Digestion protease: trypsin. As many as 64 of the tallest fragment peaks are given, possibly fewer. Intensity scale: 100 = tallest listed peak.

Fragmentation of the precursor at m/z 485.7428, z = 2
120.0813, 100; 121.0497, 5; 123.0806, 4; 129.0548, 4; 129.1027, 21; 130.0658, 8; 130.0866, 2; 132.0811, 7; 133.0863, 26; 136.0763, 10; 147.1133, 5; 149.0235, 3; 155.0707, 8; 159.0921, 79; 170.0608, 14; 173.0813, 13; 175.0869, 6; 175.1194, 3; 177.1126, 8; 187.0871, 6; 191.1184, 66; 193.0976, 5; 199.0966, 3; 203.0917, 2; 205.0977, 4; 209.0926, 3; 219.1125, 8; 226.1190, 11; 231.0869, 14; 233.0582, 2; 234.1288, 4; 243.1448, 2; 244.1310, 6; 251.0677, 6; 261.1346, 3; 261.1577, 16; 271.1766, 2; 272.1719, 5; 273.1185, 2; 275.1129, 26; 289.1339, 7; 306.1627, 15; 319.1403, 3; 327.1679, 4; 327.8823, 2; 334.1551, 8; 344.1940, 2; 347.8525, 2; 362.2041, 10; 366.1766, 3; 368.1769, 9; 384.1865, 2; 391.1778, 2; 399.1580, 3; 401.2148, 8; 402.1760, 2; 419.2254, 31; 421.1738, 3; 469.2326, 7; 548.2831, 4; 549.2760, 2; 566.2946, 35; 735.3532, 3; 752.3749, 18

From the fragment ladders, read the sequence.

The neutral mass of the precursor (m/z 485.7428, 2+) is 969.471 Da.

y series | from C-terminus | start H2O + H+ (19.018):
y1 147.1133: +128.0955 = K
y2 261.1577: +114.0444 = N
y3 362.2041: +101.0464 = T
y4 419.2254: +57.0213 = G
y5 566.2946: +147.0692 = F
y6 752.3749: +186.0803 = W
From: last y ion; to: whole peptide (MH+); difference: 218.10 = a gap that may be A + F (this step gives no order)

Reading, N- to C-terminus: {218.10}WFGTNK (unresolved stretches are given as masses).

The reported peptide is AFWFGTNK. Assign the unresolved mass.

The gap of 218.10 is AF, calculated 218.106.
The whole peptide comes to 969.471 Da, against 969.471 measured.

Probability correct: 0.99
Fragment assignments: 120.08 [imm(F)], 129.10 [y1-H2O], 130.09 [y1-NH3], 147.11 [y1], 159.09 [imm(W)], 191.12 [a2], 205.10 [int FG], 219.11 [b2], 243.14 [y2-H2O], 244.13 [y2-NH3], 261.16 [y2], 273.12 [int GTN], 306.16 [int FW-CO], 334.16 [int FW], 344.19 [y3-H2O], 362.20 [y3], 368.18 [y6-NH3++], 391.18 [int WFG], 401.21 [y4-H2O], 419.23 [y4], 548.28 [y5-H2O], 566.29 [y5], 735.35 [y6-NH3], 752.37 [y6]